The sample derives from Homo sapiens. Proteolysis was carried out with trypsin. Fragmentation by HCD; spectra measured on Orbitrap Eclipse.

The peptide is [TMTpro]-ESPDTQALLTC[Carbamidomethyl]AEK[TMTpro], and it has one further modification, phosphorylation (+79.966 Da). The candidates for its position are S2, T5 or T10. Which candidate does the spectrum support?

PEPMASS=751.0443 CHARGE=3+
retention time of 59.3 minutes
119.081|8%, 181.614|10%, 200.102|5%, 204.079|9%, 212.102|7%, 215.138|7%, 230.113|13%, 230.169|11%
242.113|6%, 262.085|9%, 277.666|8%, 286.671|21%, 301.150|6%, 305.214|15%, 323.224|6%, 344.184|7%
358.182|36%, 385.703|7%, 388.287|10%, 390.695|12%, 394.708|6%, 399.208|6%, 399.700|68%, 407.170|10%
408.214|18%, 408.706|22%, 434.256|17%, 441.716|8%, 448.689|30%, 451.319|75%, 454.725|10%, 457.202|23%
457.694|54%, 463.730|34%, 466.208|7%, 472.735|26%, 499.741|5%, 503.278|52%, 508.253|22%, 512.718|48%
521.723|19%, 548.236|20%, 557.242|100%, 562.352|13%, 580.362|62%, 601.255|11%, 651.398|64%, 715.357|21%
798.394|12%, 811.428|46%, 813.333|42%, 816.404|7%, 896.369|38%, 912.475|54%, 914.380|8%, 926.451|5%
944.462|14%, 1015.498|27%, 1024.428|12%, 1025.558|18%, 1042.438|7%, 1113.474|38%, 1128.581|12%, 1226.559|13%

S2 is the modified position, so the peptide reads [TMTpro]-ES[Phospho]PDTQALLTC[Carbamidomethyl]AEK[TMTpro]. The evidence from b2+ at 601.255 and b4+ at 813.333 fits S2 and not T5. ion(s): b4+ at 813.333, y5+ at 912.475 and b7+ at 1113.474 | fits: S2 | does not fit: T10.

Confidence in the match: very strong, 99%
Ions assigned:
  200.102 internal QA
  212.102 internal TQ-H2O
  215.138 internal LT
  230.113 internal TQ
  262.085 internal TC[Carbamidomethyl]
  301.150 internal TQA
  305.214 tag ion
  434.256 b1+
  451.319 y1+
  503.278 b2-H3PO4+
  562.352 y2-H2O+
  580.362 y2+
  601.255 b2+
  651.398 y3+
  715.357 b4-H3PO4+
  811.428 y4+
  813.333 b4+
  816.404 b5-H3PO4+
  896.369 b5-H2O+
  912.475 y5+
  914.380 b5+
  944.462 b6-H3PO4+
  1015.498 b7-H3PO4+
  1024.428 b6-H2O+
  1025.558 y6+
  1042.438 b6+
  1113.474 b7+
  1128.581 b8-H3PO4+
  1226.559 b8+